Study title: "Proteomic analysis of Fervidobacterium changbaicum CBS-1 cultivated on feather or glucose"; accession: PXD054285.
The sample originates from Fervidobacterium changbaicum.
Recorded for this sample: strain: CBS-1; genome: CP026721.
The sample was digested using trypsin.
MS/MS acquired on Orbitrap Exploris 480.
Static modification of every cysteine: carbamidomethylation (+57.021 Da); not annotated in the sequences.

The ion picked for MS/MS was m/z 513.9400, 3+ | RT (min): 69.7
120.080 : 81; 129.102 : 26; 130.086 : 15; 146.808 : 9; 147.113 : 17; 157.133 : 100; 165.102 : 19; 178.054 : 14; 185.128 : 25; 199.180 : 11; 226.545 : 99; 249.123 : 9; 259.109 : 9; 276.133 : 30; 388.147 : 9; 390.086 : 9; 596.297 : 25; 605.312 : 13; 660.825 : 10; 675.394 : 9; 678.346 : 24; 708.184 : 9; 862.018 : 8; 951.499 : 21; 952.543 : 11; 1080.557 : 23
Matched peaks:
| m/z | ion |
|---|---|
| 147.11 | y1 |
| 675.39 | y6 |
| 1080.56 | y9 |
| 678.35 | y11++ |
| 185.13 | b2 |
| 129.10 | y1-H2O |
| 130.09 | y1-NH3 |
| 596.30 | y10-NH3++ |
| 157.13 | a2 |
| 276.13 | internal-FQ |
| 120.08 | imm. F |
Proposed peptide: ALFQEFEKETGIK [good, 90%]
Mods: none; Chemical formula: C71H110N16O22; Theoretical neutral mass: 1538.7981 Da; Mass error: +0.1 ppm; Matched intensity: 59%; Bond coverage: 4 of 12; Protein: Iron ABC transporter substrate-binding protein (CBS1_07580, A0ABX5QUD5); Protein positions: 21-33; Protein's organism: Fervidobacterium changbaicum; Observed mass: 1538.798 Da